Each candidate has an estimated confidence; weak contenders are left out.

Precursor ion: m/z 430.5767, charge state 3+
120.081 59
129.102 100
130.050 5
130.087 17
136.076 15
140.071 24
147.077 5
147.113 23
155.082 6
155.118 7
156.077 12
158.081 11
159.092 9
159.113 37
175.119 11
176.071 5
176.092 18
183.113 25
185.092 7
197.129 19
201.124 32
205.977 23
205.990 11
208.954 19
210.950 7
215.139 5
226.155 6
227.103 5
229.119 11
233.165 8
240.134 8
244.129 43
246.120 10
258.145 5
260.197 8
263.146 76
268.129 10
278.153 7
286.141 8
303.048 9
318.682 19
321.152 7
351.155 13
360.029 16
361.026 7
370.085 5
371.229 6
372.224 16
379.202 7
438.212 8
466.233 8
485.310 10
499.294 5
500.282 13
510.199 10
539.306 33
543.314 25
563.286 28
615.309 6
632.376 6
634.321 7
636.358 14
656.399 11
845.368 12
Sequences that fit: {"KEITALAPSTMK": "99%"}
Modified residues: none
Chemical formula: C56H100N14O18S
Mass error: +1.7 ppm
Matched intensity: 25%
Backbone bonds with an ion: 9 of 11
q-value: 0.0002
Observed mass: 1288.708 Da
Specificity: one end was not made by the enzyme
Order not fixed by the main ion series: K1-E2, T4-A5
Peak assignments:
120.081 59 ?
129.102 100 y1-H2O
130.050 5 ?
130.087 17 y1-NH3
136.076 15 ?
140.071 24 ?
147.077 5 ?
147.113 23 y1
155.082 6 ?
155.118 7 ?
156.077 12 ?
158.081 11 ?
159.092 9 ?
159.113 37 ?
175.119 11 ?
176.071 5 ?
176.092 18 ?
183.113 25 ?
185.092 7 ?
197.129 19 ?
201.124 32 ?
205.977 23 ?
205.990 11 ?
208.954 19 ?
210.950 7 ?
215.139 5 ?
226.155 6 ?
227.103 5 ?
229.119 11 ?
233.165 8 ?
240.134 8 b2-H2O
244.129 43 ?
246.120 10 ?
258.145 5 b2
260.197 8 ?
263.146 76 ?
268.129 10 ?
278.153 7 y2
286.141 8 ?
303.048 9 ?
318.682 19 ?
321.152 7 ?
351.155 13 ?
360.029 16 ?
361.026 7 ?
370.085 5 ?
371.229 6 b3
372.224 16 ?
379.202 7 y3
438.212 8 ?
466.233 8 y4
485.310 10 ?
499.294 5 ?
500.282 13 ?
510.199 10 ?
539.306 33 ?
543.314 25 b5
563.286 28 y5
615.309 6 ?
632.376 6 ?
634.321 7 y6
636.358 14 ?
656.399 11 b6
845.368 12 ?

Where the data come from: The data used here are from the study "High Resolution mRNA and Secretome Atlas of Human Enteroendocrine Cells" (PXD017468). The sample under study is from Homo sapiens. Sample details: material: organoid conditioned medium; treatment: forskolin; dose: 10 µM; time: 24 h secretion after 5 days differentiation; extract: 10 kDa filtrate, endogenous peptides. Cleavage enzyme: trypsin. The instrument in this experiment was Q Exactive HF; ions were fragmented by HCD.